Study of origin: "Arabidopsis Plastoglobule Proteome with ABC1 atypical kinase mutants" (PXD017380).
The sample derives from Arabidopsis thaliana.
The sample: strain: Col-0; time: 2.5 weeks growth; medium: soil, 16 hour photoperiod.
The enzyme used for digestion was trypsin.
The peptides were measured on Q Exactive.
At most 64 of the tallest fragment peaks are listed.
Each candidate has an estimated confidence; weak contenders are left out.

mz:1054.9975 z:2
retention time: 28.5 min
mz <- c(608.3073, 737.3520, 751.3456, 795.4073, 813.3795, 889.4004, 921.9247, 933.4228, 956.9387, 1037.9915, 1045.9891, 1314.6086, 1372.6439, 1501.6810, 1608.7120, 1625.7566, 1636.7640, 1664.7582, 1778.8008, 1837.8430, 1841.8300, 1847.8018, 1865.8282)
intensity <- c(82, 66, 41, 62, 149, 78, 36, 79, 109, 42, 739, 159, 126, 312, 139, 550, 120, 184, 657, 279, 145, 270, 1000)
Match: PVASEPVDREYEEYNSPK
Match probability: 99%
Modifications: none
Monoisotopic mass: 2107.9698 Da
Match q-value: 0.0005
Neutral mass: 2107.980 Da
Ion assignments: {"608.3073": "y5", "737.3520": "y6", "751.3456": "b13^2", "813.3795": "y13^2", "933.4228": "b16^2", "956.9387": "y16^2", "1045.9891": "prec-H2O^2", "1314.6086": "y10", "1372.6439": "b12", "1501.6810": "b13", "1608.7120": "y13-NH3", "1625.7566": "y13", "1636.7640": "a14", "1664.7582": "b14", "1778.8008": "b15", "1837.8430": "a16", "1841.8300": "y15", "1847.8018": "b16-H2O", "1865.8282": "b16"}